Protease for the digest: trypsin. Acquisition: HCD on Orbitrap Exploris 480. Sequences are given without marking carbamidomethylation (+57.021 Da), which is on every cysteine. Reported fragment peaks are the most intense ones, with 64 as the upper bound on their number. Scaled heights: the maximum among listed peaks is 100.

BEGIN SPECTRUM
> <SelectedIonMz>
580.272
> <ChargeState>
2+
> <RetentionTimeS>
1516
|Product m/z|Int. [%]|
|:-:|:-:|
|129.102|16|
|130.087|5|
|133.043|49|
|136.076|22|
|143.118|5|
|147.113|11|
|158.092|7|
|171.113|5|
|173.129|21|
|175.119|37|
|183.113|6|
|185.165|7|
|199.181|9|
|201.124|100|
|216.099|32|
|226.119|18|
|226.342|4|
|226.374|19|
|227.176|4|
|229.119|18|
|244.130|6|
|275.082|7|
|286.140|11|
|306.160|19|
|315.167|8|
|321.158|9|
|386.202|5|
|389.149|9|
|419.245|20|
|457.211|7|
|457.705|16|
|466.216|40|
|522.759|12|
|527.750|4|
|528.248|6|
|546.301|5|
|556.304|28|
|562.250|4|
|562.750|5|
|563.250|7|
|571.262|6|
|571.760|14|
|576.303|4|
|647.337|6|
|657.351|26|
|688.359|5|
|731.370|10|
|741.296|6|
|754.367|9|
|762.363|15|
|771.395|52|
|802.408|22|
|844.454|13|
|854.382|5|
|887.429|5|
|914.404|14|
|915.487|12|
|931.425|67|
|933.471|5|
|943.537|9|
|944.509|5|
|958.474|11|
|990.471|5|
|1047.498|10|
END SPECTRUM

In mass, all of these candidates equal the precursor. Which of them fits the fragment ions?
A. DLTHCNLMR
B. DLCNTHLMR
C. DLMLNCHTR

The answer is B, DLCNTHLMR. Matched ions (b and y): 9 for A, 14 for B and 5 for C.

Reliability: confident, 99%
Peak identities:
ion	m/z
imm. C(cam)	133.043
y1-NH3+	158.092
y1+	175.119
a2+	201.124
internal NT	216.099
b2+	229.119
internal CN	275.082
y2+	306.160
y6++	386.202
b3+	389.149
y3+	419.245
y7-H2O++	457.211
y7-NH3++	457.705
y7++	466.216
y8++	522.759
y4+	556.304
precursor-H2O++	571.262
precursor-NH3++	571.760
y5+	657.351
b6+	741.296
y6-NH3+	754.367
y6+	771.395
b7+	854.382
y7-NH3+	914.404
y7+	931.425
Apparently also in the isolation window: LGDIDAATEQK (2+, m/z 580.79): y1+ 147.113, b2+ 171.113, b3+ 286.140, y5+ 576.303, y6+ 647.337, y7+ 762.363, y9+ 990.471, y10+ 1047.498